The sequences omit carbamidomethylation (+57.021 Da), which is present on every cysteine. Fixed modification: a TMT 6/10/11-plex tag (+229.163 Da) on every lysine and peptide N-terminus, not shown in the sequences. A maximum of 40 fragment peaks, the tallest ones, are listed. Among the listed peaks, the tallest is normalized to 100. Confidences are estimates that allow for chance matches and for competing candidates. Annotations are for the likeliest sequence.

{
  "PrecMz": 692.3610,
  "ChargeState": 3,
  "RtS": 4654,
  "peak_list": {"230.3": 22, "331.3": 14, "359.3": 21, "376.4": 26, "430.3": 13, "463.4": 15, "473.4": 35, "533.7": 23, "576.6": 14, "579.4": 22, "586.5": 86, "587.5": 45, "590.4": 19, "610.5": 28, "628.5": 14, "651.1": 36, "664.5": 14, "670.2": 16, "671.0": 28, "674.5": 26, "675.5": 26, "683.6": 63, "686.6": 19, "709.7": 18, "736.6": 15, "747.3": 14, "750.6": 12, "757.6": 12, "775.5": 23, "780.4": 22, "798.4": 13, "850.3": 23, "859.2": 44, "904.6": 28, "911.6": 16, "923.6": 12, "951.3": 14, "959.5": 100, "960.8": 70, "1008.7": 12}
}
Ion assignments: none
Possible sequences: unknown
Neutral mass: 2074.061 Da

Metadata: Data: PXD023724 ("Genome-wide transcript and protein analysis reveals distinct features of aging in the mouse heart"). Species sampled: Mus musculus. Recorded for this sample: strain: Diversity Outbred; material: heart; mixed in run: 10 mice of ages 6, 12 and 18 months, both sexes. The digestion used trypsin. Run on Orbitrap Fusion, fragmented with CID. Fragment m/z values are accurate only to about 0.5.